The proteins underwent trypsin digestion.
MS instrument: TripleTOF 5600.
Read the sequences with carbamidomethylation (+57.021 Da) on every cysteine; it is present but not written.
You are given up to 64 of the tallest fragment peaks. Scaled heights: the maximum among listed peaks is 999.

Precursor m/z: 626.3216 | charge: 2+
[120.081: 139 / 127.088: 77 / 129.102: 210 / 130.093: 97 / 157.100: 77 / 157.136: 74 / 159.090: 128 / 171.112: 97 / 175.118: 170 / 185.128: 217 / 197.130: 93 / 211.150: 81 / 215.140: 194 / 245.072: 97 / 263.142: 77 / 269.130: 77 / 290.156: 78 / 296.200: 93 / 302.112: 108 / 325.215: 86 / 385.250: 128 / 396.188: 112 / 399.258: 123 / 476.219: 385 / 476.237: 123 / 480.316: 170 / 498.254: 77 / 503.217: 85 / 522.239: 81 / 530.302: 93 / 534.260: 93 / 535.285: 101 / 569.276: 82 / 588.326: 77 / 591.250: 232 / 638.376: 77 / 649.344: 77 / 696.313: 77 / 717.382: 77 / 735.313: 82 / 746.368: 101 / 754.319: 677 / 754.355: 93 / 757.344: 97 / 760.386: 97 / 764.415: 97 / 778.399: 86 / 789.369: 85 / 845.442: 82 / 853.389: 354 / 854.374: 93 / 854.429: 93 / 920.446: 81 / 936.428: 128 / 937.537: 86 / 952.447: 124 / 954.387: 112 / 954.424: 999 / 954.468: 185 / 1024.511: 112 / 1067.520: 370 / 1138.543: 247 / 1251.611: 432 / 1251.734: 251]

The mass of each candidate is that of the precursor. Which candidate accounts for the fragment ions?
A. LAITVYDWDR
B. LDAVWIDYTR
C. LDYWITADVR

A. Matched fragment ions of the b and y series: 11 for A, 2 for B and 2 for C.

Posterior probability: 99%
Peak labels:
mz,ion
175.118,y1
476.219,y3
591.250,y4
754.319,y5
853.389,y6
954.424,y7
1067.520,y8
534.260,y8++
1138.543,y9
185.128,b2
399.258,b4
936.428,y7-H2O
480.316,b5-H2O
157.136,a2
215.140,internal IT
302.112,internal DW
159.090,imm. W